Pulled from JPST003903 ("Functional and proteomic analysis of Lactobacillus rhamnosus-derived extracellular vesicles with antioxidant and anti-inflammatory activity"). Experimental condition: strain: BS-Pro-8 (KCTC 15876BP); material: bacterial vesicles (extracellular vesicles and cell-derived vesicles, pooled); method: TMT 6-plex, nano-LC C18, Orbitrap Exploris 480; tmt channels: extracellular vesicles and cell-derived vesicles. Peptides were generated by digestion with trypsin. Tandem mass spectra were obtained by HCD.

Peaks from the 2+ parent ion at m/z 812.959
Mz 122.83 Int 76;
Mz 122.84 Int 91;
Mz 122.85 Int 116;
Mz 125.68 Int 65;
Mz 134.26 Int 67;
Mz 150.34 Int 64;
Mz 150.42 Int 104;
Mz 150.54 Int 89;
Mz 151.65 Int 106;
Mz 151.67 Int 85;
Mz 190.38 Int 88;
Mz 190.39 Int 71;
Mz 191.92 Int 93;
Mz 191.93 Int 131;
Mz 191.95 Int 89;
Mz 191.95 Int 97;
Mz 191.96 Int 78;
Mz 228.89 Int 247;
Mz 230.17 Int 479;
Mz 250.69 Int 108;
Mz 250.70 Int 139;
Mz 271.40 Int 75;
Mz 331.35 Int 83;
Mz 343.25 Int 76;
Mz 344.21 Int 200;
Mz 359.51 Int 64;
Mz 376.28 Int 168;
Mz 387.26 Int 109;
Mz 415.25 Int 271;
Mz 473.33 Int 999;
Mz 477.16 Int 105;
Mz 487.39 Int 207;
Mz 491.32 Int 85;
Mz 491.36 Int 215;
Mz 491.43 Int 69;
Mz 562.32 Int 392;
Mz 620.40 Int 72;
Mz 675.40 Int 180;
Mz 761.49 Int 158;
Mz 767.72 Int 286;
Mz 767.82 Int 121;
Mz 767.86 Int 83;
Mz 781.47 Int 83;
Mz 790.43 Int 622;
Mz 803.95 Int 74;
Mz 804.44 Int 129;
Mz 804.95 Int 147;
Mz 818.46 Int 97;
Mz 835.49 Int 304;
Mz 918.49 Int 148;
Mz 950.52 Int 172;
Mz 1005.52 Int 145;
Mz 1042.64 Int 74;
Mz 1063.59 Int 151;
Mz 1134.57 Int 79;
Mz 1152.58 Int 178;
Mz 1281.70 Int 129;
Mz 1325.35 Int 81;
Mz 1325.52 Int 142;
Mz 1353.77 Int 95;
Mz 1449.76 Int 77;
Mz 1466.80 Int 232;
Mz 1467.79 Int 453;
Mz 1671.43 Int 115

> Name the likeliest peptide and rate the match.
- [TMT6plex]-NAFLDQSFPK[TMT6plex] - confident, 99%

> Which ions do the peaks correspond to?
230.17 = whole tag, 344.21 = b1, 376.28 = y1, 387.26 = a2, 415.25 = b2, 473.33 = y2, 562.32 = b3, 620.40 = y3, 675.40 = b4, 790.43 = b5, 803.95 = p-H2O^2, 804.44 = p-NH3^2, 804.95 = p-NH3^2 M+1, 818.46 = y5-NH3, 835.49 = y5, 918.49 = b6, 950.52 = y6, 1005.52 = b7, 1063.59 = y7, 1134.57 = b8-H2O, 1152.58 = b8, 1281.70 = y9

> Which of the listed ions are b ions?
b1, b2, b3, b4, b5, b6, b7 and b8.